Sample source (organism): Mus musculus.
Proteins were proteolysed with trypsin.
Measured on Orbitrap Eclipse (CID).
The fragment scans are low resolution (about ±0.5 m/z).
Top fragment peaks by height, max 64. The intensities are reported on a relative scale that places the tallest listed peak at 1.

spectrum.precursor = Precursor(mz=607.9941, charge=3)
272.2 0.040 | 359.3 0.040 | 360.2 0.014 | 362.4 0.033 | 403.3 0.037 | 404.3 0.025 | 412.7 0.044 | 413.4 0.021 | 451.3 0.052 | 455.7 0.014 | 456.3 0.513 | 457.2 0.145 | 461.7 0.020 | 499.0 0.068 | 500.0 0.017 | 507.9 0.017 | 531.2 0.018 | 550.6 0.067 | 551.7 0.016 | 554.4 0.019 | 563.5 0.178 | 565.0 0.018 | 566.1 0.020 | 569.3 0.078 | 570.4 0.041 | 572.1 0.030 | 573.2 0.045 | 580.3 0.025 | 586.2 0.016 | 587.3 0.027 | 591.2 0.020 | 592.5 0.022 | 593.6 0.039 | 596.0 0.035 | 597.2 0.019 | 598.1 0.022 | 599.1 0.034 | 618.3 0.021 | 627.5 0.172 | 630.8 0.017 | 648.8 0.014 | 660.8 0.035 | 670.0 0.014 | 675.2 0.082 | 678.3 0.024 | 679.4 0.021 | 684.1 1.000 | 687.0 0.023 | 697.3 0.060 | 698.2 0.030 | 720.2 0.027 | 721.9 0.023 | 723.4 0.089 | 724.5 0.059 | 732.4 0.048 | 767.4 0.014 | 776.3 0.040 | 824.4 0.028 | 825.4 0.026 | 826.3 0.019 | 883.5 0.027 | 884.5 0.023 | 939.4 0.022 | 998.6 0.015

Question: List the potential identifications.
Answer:
* [+304.2071]-ASFITDGEQLPSPR (almost certain)

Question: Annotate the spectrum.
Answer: 684.1 b10++, 456.3 y4, 563.5 b8++, 627.5 b9++, 457.2 y4 isotope, 723.4 b4, 675.2 b10-H2O++, 569.3 y5, 697.3 y6, 732.4 b11++, 359.3 y3, 272.2 y2, 698.2 y6 isotope, 883.5 y8, 360.2 y3 isotope